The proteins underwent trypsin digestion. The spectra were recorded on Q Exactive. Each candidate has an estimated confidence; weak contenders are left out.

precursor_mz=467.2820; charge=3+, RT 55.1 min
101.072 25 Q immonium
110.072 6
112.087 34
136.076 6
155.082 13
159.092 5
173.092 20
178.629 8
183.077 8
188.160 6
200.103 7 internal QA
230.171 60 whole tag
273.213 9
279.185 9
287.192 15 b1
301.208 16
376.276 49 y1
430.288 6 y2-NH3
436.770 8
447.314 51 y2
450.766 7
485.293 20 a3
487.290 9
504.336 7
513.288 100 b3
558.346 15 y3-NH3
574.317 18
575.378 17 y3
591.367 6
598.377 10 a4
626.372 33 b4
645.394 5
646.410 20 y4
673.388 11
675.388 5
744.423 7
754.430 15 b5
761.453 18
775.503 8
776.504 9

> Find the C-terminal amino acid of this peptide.
K, lysine.

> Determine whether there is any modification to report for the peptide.
Yes, it has a TMT 6/10/11-plex tag on the N-terminus and a TMT 6/10/11-plex tag on K9.

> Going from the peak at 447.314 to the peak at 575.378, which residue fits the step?
The step is 128.064; glutamine (Q) has residue mass 128.059 and matches it.

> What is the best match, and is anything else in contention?
[+229.1629]-GPELQAQAK[+229.1629] (99%)

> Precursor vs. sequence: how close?
The deviation from the calculated m/z of 467.2818 is +0.4 ppm.

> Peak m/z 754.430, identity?
Peak at m/z 754.430, assigned b5: the first 5 residues (GPELQ), charge 1+.